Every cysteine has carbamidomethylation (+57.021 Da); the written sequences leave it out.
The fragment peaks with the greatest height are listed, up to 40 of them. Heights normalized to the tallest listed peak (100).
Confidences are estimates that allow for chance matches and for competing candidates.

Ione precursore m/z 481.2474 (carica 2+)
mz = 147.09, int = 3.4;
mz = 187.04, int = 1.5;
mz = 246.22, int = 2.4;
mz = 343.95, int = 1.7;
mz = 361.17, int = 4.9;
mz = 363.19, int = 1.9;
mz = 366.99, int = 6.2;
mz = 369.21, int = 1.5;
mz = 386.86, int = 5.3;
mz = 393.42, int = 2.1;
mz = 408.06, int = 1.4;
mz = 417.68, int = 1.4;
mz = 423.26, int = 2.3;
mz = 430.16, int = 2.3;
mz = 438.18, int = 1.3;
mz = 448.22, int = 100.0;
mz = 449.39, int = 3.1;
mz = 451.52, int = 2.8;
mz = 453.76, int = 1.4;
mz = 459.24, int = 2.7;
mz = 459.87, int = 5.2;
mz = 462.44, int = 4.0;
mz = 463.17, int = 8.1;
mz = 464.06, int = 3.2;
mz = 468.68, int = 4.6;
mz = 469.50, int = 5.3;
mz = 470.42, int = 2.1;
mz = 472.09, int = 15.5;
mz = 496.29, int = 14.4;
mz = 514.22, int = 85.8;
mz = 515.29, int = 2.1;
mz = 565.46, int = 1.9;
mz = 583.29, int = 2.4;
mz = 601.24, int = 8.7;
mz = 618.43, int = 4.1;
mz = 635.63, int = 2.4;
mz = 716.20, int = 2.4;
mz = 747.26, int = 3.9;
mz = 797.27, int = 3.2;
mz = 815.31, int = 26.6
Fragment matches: {"147.09": "y1 +Q", "246.22": "y2 +V", "361.17": "y3 +D", "448.22": "y4 +S", "618.43": "y6 +GL", "747.26": "y7 +E", "514.22": "b5", "601.24": "b6 +S", "716.20": "b7 +D", "815.31": "b8 +V", "430.16": "y4-H2O", "496.29": "b5-H2O", "583.29": "b6-H2O", "797.27": "b8-H2O", "472.09": "prec-H2O++", "449.39": "y4 13C", "515.29": "b5 13C"}
ID: TLEGLSDVQ
Confidence in the match: firm, 99%
Other candidates: nothing close
Chemical formula: C40H68N10O17 | Share of listed intensity explained: 80% | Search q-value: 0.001

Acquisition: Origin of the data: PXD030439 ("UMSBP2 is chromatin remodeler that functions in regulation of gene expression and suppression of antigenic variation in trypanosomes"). The biological material was derived from Trypanosoma brucei. Sample details: material: cell lysate; treatment: affinity pull-down with TbUMSBP2 bait; extract: high-salt eluate, SDS-PAGE gel band, tryptic digest. The digest was prepared with trypsin. Tandem mass spectra were obtained on LTQ Orbitrap by means of CID fragmentation. MS2 resolution: low (0.5 m/z tolerance).